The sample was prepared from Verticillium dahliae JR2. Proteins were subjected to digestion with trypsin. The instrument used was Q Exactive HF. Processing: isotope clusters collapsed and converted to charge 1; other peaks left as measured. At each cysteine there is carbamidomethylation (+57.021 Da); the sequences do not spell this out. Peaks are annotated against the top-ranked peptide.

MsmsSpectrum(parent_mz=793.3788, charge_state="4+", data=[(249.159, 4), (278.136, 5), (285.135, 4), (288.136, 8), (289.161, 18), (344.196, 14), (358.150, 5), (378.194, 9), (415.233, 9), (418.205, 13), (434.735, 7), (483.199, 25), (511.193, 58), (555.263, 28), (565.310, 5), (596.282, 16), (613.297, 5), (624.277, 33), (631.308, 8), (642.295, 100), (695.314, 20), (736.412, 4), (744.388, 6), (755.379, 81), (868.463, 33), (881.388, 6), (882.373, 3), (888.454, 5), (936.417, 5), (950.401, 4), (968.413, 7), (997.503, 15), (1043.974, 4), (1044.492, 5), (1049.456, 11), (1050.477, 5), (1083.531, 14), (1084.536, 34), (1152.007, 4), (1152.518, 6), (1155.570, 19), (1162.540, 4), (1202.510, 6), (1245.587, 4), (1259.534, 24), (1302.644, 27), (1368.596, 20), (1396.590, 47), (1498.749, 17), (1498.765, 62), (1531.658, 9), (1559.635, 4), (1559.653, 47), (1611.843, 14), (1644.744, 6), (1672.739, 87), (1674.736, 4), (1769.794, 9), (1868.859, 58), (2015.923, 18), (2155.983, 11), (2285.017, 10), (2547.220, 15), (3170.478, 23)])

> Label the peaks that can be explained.
y2 +NR at 289.16, y3 +E at 418.21, y4 +H at 555.26, y4^2+ at 278.14, y5 +S at 642.30, y6 +L at 755.38, y6^2+ at 378.19, y7 +I at 868.46, y7^2+ at 434.74, y8 +E at 997.50, y9 +S at 1084.54, y10 +A at 1155.57, y11 +F at 1302.64, y13 +PV at 1498.77, y14 +I at 1611.84, y23 at 2547.22, b4 at 511.19, b5 +I at 624.28, b6 +A at 695.31, b9 +GES at 968.41, b11 +YA at 1202.51, b12 +G at 1259.53, b13 +H at 1396.59, b14 +Y at 1559.65, b15 +I at 1672.74, b16 +P at 1769.79, b17 +V at 1868.86, b18 +F at 2015.92, b9-H2O at 950.40, b20-H2O at 2155.98, b21-H2O at 2285.02, a4 at 483.20, a5 at 596.28, a13 at 1368.60, a14 at 1531.66, a15 at 1644.74, parent at 3170.48, internal FH at 285.14, internal PVF at 344.20, internal GHY at 358.15, internal PVFA at 415.23, internal PVFASE at 631.31

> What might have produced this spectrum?
  (pyro)-QDFHIAGESYAGHYIPVFASEILSHENR | 0.99

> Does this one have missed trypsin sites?
No missed cleavages.

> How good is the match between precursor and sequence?
The m/z should be 793.3796 in theory, so the error is -1.0 ppm.

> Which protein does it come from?
Carboxypeptidase (BJF96_g1808, A0AA45AP72), residues 263 to 290 (not unique: other genes encoding it, 1).